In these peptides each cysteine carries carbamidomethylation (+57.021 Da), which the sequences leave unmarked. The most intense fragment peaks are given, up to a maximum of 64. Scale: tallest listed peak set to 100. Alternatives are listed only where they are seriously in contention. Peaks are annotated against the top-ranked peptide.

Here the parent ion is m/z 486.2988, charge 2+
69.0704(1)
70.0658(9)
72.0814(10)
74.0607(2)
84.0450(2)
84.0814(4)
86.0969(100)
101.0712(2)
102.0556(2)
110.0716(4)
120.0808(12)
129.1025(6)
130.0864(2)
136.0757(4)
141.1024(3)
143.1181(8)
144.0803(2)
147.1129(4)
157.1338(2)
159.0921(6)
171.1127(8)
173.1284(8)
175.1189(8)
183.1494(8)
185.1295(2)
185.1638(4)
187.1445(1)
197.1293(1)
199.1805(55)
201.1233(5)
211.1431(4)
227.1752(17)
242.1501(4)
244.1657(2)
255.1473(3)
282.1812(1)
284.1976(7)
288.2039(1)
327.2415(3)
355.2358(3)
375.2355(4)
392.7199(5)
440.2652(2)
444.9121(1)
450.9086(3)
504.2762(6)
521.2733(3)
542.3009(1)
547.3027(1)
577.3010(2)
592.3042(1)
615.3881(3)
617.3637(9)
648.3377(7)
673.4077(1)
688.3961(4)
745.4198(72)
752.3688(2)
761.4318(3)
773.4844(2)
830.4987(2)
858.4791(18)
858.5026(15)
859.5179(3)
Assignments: y1 +R (175.1189), y2 +L (288.2039), y3 +S (375.2355), y4 +E (504.2762), y5 +L (617.3637), y6 +A (688.3961), y7 +G (745.4198), y8 +L (858.5026), b2 +IL (227.1752), b3 +G (284.1976), b4 +A (355.2358), a2 (199.1805), a4 (327.2415), int(LG-CO) (143.1181), int(AL-CO) (157.1338), int(LG) (171.1127), int(SL-CO) (173.1284), int(AL) (185.1295), int(SL) (201.1233), int(LGA) (242.1501), immonium E-H2O (84.0450), immonium L/I (86.0969), immonium E (102.0556)
Peptide: ILGALESLR
Confidence in the match: 0.99
Calculated monoisotopic mass: 970.5811 Da | Intensity explained: 69% | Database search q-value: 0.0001 | Observed mass: 970.583 Da | Order taken from the database: none

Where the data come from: The sample is from Arabidopsis thaliana. Sample details: strain: Col-0; material: root; treatment: biotin 150 µM, 1 h; extract: streptavidin pull-down of biotinylated proteins. Digestion: trypsin. Acquisition instrument: Q Exactive HF. Processing: isotope clusters collapsed and converted to charge 1; other peaks left as measured.